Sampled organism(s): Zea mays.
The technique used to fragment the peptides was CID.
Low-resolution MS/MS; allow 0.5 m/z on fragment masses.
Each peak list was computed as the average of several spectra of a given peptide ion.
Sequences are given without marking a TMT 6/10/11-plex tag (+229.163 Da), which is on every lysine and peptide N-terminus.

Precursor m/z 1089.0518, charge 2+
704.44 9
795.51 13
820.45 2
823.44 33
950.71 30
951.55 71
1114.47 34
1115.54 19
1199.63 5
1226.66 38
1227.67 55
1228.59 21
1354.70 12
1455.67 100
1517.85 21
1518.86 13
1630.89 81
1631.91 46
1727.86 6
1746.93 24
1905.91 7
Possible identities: {"SDDLYQYILDTSVYPR": 0.99}
Modifications: only the fixed ones | Calculated mass: 2176.0891 Da | Share of listed intensity explained: 96%
Peak assignments: 704.44 [y6-18] | 795.51 [a5] | 820.45 [y7-17] | 823.44 [b5] | 950.71 [y8] | 951.55 [b6] | 1114.47 [b7] | 1115.54 [b7 13C] | 1199.63 [a8] | 1226.66 [y10] | 1227.67 [b8] | 1228.59 [b8 13C] | 1354.70 [y11] | 1455.67 [b10] | 1517.85 [y12] | 1518.86 [y12 13C] | 1630.89 [y13] | 1631.91 [y13 13C] | 1727.86 [y14-18] | 1905.91 [b14]